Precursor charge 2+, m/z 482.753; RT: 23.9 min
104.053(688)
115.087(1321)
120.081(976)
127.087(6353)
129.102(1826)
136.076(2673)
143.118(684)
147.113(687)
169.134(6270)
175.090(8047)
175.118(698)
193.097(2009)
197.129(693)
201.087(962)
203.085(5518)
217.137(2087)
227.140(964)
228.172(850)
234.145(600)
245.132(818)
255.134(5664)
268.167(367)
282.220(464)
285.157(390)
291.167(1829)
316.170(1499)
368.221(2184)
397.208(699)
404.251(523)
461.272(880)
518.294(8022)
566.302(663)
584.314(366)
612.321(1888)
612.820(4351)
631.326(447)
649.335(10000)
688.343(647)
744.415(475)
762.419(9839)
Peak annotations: immonium M at 104.053; y1-18 at 129.102; y1 at 147.113; a2 at 175.090; b2 at 203.085; internal ML-28 at 217.137; y2 at 234.145; internal ML at 245.132; internal GGLG at 285.157; y3 at 291.167; b3 at 316.170; y4 at 404.251; y5 at 461.272; y6 at 518.294; y7-18 at 631.326; y7 at 649.335; y8-18 at 744.415; y8 at 762.419
Top candidate: AMLMGGLGSK
Chance of being right: 99%
Calculated monoisotopic mass: 963.4882 Da | Explained intensity: 56% | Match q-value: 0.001 | Protein: Small ribosomal subunit protein eS1 (rps3ae, Q6LZG0) | Location: 166-175 | Order not shown by the fragments: A1-M2

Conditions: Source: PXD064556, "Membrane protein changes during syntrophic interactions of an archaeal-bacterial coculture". Species listed for the study: Nitratidesulfovibrio vulgaris str. Hildenborough and Methanococcus maripaludis S2. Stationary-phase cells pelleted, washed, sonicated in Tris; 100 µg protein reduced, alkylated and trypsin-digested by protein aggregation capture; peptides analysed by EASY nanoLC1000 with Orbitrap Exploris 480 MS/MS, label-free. The digestion used trypsin. The peptide ions were fragmented by HCD; the mass spectrometer was Orbitrap Exploris 480.